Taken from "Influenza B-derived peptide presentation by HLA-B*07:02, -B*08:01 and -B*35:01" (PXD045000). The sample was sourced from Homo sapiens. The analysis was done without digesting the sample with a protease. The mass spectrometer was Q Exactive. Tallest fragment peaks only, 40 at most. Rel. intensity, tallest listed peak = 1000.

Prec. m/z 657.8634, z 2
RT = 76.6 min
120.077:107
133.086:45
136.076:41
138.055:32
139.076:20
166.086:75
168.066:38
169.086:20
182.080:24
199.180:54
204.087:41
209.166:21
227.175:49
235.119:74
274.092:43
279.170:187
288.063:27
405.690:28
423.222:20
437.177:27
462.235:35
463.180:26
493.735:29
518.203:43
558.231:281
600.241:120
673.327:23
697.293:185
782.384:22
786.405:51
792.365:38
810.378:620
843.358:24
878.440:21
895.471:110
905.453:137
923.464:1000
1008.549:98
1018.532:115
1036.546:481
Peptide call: HPSDYPLLILF (99%)
Formula: C65H95N13O16
Calculated monoisotopic mass: 1313.7020 Da
Intensity explained: 79%
Bond coverage: 8 of 10
From protein: Sec1 family domain-containing protein 2 (SCFD2, Q8WU76)
Location: 619-629
Protein's organism: Homo sapiens
Matched peaks: 136.076: Y immonium | 166.086: y1 | 199.180: int. LL-CO | 227.175: int. LL | 235.119: b2 | 279.170: y2 | 405.690: b7(2+) | 437.177: b4 | 462.235: b8(2+) | 463.180: int. PSDY | 600.241: b5 | 697.293: b6 | 782.384: a7 | 792.365: b7-H2O | 810.378: b7 | 895.471: a8 | 905.453: b8-H2O | 923.464: b8 | 1008.549: a9 | 1018.532: b9-H2O | 1036.546: b9